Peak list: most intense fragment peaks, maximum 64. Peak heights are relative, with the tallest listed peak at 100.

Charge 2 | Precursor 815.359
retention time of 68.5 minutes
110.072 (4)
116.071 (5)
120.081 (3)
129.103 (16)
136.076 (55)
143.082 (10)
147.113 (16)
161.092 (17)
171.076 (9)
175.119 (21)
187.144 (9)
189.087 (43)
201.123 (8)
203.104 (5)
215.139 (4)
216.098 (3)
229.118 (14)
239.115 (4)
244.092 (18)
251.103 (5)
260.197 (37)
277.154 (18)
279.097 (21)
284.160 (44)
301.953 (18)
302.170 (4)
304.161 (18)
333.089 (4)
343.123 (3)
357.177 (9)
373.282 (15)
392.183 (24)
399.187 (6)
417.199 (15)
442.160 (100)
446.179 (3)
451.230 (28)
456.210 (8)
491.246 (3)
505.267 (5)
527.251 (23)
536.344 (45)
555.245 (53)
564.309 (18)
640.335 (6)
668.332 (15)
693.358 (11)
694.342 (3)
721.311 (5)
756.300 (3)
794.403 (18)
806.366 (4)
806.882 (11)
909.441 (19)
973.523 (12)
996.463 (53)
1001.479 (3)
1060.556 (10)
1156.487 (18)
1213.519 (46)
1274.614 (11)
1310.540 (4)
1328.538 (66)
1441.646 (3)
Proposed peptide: STIDGC(cam)SDTELFER
Certainty: confident
Not ruled out: none
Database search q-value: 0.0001
Neutral mass: 1628.703 Da
Peaks accounted for: 175.119 = y1; 304.161 = y2; 451.230 = y3; 564.309 = y4; 693.358 = y5; 794.403 = y6; 909.441 = y7; 996.463 = y8; 1156.487 = y9; 1213.519 = y10; 1328.538 = y11; 1441.646 = y12; 721.311 = y12²⁺; 189.087 = b2; 302.170 = b3; 417.199 = b4; 1310.540 = y11-H2O; 171.076 = b2-H2O; 284.160 = b3-H2O; 399.187 = b4-H2O; 456.210 = b5-H2O; 161.092 = a2; 806.366 = precursor-H2O²⁺; 187.144 = internal TI-CO; 201.123 = internal ID-CO; 215.139 = internal TI; 229.118 = internal ID; 333.089 = internal DGC(cam); 491.246 = internal TELF; 120.081 = immonium F

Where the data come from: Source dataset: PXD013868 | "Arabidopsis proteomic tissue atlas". The biological material was derived from Arabidopsis thaliana. Recorded for this sample: strain: Columbia-0; genotype: wild type. Cleaved with trypsin. Instrument: Q Exactive HF (fragmentation by HCD).